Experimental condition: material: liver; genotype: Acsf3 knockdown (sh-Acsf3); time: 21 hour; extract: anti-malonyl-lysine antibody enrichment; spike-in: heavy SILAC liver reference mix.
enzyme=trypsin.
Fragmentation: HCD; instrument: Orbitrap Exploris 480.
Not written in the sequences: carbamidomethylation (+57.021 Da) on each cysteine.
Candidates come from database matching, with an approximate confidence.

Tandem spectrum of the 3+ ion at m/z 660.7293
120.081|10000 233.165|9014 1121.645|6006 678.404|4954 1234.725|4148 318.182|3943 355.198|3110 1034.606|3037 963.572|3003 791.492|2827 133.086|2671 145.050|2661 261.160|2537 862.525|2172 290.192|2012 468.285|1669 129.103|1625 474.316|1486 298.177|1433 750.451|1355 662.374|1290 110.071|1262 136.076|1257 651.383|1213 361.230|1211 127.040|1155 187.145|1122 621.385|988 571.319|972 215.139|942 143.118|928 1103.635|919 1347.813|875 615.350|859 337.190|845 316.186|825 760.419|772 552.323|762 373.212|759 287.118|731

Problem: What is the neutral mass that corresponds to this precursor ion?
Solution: A neutral mass of 1979.166 Da follows from (m/z − 1.00728) × 3.

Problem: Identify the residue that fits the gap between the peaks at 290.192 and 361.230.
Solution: The distance between the peaks is 71.038, which fits the residue mass of alanine (A), 71.037.

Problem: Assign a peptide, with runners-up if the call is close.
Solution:
  LFGLTTILSATALGFLAHK[Label:13C(6)] 0.99

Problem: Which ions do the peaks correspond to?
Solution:
ion	m/z
imm(H)	110.07
imm(F)	120.08
LT-CO internal	187.15
LT internal	215.14
a2	233.17
b2	261.16
y2	290.19
LTT-H2O internal	298.18
LTT internal	316.19
b3	318.18
y3	361.23
GLTT internal	373.21
y4	474.32
y11-H2O^2+	552.32
b6-H2O	615.35
y5	621.39
y6	678.40
y7	791.49
y8	862.53
y9	963.57
y10	1034.61
y11-H2O	1103.64
y11	1121.65
y12	1234.73
y13	1347.81

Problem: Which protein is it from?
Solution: Amine oxidase [flavin-containing] B (Maob, Q8BW75), residues 495 to 513.